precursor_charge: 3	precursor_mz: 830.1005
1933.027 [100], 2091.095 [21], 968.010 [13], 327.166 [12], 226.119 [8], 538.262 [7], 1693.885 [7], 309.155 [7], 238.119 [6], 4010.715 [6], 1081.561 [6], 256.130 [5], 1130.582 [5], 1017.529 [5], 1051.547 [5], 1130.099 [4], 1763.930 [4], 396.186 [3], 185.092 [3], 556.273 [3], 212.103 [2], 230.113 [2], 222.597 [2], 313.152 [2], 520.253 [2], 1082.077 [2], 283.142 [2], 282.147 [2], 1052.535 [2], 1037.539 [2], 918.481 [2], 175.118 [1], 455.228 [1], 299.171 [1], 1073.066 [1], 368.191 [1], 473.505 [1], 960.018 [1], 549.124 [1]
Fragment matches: y1 (175.118); y11 (1051.547); y18 (1693.885); y20++ (918.481); y21 (1933.027); y22++ (1017.529); y23 (2091.095); y24++ (1081.561); y25++ (1130.099); b3 (230.113); b4 (327.166); b6 (455.228); b7 (556.273); y23-NH3++ (1037.539); y24-NH3++ (1073.066); b3-H2O (212.103); b4-H2O (309.155); b7-H2O (538.262); a4 (299.171); internal SP (185.092); internal PAG (226.119); internal ASP-H2O (238.119); internal ASP (256.130); internal SPAG (313.152)
Candidate peptides:
- AASPAGTPAASGASIARPSSPSIPGGPR [90%]
Modified residues: none; Calculated monoisotopic mass: 2487.2830 Da; Precursor error: -1.3 ppm; Intensity explained: 82%; Organism: Verticillium dahliae; Stretches of unproven order: A1-S3, S11-R17, P18-P27

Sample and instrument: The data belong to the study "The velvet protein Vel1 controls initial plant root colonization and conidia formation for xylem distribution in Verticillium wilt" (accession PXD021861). Source species: Verticillium dahliae JR2. The sample: strain: JR2; material: mycelium; medium: potato dextrose medium; time: 72 h growth; extract: GFP-Trap affinity pull-down. The protein sample was treated with trypsin for digestion. Source instrument: Q Exactive HF. Where isotope peaks gave a fragment's charge, it was converted to its singly charged m/z.